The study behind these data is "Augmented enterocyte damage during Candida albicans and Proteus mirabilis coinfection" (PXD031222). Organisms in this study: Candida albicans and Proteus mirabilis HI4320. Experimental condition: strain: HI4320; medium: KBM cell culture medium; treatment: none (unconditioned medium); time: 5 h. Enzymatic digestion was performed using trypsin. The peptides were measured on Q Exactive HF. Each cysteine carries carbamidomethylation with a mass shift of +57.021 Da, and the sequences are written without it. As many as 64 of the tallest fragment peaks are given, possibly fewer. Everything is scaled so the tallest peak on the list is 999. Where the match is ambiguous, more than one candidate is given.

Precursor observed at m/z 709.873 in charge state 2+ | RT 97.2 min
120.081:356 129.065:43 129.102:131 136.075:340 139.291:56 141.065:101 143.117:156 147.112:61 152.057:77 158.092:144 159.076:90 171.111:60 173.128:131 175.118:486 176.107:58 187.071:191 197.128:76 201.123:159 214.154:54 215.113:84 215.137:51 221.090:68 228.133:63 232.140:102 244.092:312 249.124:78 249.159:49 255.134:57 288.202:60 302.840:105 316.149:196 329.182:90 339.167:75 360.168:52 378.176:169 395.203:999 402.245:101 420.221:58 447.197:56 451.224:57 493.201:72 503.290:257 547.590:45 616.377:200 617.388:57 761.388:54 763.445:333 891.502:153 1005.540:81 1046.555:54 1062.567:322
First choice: GEGLGNQFLTNIR
How sure: 99%
Modifications: none; Formula: C61H99N19O20; Theoretical neutral mass: 1417.7314 Da; Bond coverage: 11 of 12; Protein's organism: Proteus mirabilis; Measured neutral mass: 1417.731 Da; Residues whose order the peaks leave open: G1-E2
Peak labels:
175.12: y1
120.08: F immonium
763.45: y6
1062.57: y9
244.09: b3
503.29: y4
616.38: y5
187.07: b2
143.12: int GL-CO
891.50: y7
158.09: y1-NH3
402.25: y3
329.18: int LTN
159.08: a2
1005.54: y8
197.13: int LT-H2O
339.17: b4-H2O
228.13: int NI
288.20: y2
171.11: int GL
447.20: int GNQF
215.14: int LT